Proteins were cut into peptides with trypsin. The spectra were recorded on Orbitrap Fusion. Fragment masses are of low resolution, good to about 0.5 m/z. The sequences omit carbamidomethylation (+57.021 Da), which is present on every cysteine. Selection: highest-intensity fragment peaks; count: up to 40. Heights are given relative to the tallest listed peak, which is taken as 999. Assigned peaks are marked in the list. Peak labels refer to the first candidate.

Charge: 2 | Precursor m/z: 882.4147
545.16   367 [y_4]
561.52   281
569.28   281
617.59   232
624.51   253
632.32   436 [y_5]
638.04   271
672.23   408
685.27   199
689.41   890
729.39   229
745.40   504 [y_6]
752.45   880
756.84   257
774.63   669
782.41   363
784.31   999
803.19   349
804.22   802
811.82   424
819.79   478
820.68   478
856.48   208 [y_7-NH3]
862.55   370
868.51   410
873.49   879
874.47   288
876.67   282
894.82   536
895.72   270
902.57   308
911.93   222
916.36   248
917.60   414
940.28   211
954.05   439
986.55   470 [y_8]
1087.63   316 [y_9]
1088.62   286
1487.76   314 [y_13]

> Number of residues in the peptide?
15 residues.

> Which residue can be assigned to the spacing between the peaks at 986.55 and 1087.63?
The gap equals 101.08 and corresponds to threonine (T), which has a residue mass of 101.05.

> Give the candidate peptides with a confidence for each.
M[+15.9949]EPSSETIQLSNQQR
Probability: 0.99

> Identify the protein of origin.
Beta-ketoacyl synthase (Tery_3822, Q10Y08), residues 1 to 15.